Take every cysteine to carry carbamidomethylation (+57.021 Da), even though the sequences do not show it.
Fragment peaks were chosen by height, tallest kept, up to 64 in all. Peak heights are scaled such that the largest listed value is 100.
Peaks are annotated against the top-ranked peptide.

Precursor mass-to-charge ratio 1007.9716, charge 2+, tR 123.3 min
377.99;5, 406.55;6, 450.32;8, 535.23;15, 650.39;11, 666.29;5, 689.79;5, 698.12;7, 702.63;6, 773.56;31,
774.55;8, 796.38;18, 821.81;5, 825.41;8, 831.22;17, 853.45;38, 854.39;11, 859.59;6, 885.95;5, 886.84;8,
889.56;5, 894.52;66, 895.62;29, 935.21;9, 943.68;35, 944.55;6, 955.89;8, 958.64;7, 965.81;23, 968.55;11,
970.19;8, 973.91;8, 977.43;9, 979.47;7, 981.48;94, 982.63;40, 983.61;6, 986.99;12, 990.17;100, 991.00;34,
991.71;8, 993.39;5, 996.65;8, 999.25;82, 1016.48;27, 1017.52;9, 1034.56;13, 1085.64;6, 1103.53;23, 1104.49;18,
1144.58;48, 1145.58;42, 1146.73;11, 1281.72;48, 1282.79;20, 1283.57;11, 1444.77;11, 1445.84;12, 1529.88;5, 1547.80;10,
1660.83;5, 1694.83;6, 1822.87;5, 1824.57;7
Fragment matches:
| m/z | ion |
|---|---|
| 450.32 | y3 |
| 650.39 | y5 |
| 894.52 | y7 |
| 981.48 | y8 |
| 1144.58 | y9 |
| 1281.72 | y10 |
| 1444.77 | y11 |
| 773.56 | y12^2 |
| 1660.83 | y13 |
| 831.22 | y13^2 |
| 943.68 | y15^2 |
| 1034.56 | b8 |
| 885.95 | y14-18^2 |
| 853.45 | b7-18 |
| 1016.48 | b8-18 |
| 1103.53 | b9-18 |
| 1547.80 | b13-18 |
| 1694.83 | b14-18 |
| 1822.87 | b15-18 |
| 999.25 | prec-18^2 |
| 895.62 | y7+i |
| 982.63 | y8+i |
| 1017.52 | b8-18+i |
| 1145.58 | y9+i |
| 1282.79 | y10+i |
ID: EPQDTYHYSPFSLFQR - very high, 99%
Modifications: none; Molecular formula: C93H127N23O28; Monoisotopic mass: 2013.9221 Da; Error: +3.3 ppm; Explained intensity: 61%; Cleavages seen: 10 of 15; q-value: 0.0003; Protein: Clusterin (CLU, P25473); Protein's organism: Canis lupus

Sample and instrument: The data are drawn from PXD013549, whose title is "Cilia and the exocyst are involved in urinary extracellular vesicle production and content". The analysed material came from Canis lupus familiaris. Sample details: strain: MDCK; material: extracellular vesicles from conditioned medium; medium: MEM with 5% exosome-depleted FBS; extract: ultracentrifugation pellet, tryptic digest. Digest: trypsin. The spectra were recorded on LTQ Orbitrap Elite. MS2 resolution: low (0.5 m/z tolerance).